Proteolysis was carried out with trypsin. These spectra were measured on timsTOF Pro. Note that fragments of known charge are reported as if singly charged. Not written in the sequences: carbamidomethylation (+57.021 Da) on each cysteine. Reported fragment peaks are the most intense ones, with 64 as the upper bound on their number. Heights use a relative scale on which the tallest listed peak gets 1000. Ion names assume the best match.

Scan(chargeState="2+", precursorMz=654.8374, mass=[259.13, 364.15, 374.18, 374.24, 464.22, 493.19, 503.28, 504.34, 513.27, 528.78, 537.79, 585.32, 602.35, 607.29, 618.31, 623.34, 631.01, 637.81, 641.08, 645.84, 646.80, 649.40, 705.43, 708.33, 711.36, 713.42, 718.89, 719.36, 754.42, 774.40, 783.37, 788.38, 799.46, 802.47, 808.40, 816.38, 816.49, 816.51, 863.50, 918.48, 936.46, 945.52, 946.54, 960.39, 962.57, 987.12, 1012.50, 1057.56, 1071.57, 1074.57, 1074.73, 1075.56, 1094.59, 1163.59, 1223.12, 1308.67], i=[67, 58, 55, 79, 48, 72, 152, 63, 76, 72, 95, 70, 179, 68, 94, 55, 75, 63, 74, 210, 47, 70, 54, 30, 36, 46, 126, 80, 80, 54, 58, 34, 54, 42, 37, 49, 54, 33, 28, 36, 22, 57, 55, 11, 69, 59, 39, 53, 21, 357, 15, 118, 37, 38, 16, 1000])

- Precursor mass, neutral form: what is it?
  With 1.00728 as the proton mass, (m/z − 1.00728) × 2 = 1307.660 Da.

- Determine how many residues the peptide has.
  A total of 10 residues.

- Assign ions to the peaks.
  b3 at 364.15 | y3 at 374.24 | b4 at 493.19 | y4 at 503.28 | y8-H2O(2+) at 528.78 | y8(2+) at 537.79 | y5-NH3 at 585.32 | y5 at 602.35 | precursor-H2O(2+) at 645.84 | b6-H2O at 788.38 | y6-NH3 at 799.46 | y6 at 816.49 | y7 at 945.52 | y8-NH3 at 1057.56 | y8 at 1074.57 | precursor at 1308.67

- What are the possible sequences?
  SFEEK[hydroxyisobutyryl]VENLK
Estimated probability: 90%

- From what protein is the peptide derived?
  Tumor protein D52 (Tpd52, Q62393), residues 175 to 184.